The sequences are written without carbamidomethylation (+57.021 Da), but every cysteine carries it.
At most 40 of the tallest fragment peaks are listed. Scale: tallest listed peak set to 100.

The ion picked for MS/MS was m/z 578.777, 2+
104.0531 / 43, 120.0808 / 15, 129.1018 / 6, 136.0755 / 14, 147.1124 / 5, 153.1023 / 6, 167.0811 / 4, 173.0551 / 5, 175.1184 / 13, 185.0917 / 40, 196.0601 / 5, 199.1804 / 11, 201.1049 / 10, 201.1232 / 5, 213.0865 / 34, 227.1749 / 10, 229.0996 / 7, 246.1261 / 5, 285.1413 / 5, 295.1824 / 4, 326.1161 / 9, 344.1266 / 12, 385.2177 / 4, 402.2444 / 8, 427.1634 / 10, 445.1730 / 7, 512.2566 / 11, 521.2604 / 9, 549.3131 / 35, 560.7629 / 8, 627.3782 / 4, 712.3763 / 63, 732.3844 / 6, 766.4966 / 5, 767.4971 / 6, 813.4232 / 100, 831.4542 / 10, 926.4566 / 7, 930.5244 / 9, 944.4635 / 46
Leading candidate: DPMTYFNLR (secure)
PTMs: none; Calculated mass: 1155.5383 Da; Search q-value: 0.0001; Protein's organism: Marchantia polymorpha; Order taken from the database: N7-L8
Identified fragments: 175.1184 y1; 402.2444 y3; 549.3131 y4; 712.3763 y5; 813.4232 y6; 944.4635 y7; 521.2604 y8(2+); 213.0865 b2; 344.1266 b3; 445.1730 b4; 385.2177 y3-17; 926.4566 y7-18; 512.2566 y8-18(2+); 326.1161 b3-18; 427.1634 b4-18; 185.0917 a2; 201.1049 PM-28 internal; 229.0996 PM internal; 104.0531 imm(M); 120.0808 imm(F); 136.0755 imm(Y)

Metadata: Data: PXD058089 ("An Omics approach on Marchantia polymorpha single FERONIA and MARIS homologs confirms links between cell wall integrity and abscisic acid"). The sample under study is from Marchantia polymorpha. The sample: run type: fraction series; material: thallus with rhizoids; pooled conditions: Tak-1, Tak-2, Mpfer-1, Mpmri-1; extract: strong cation exchange fractionation; fraction: SCX fraction 7. The enzyme used for digestion was trypsin. Mass spectrometer Q Exactive Plus, fragmentation HCD.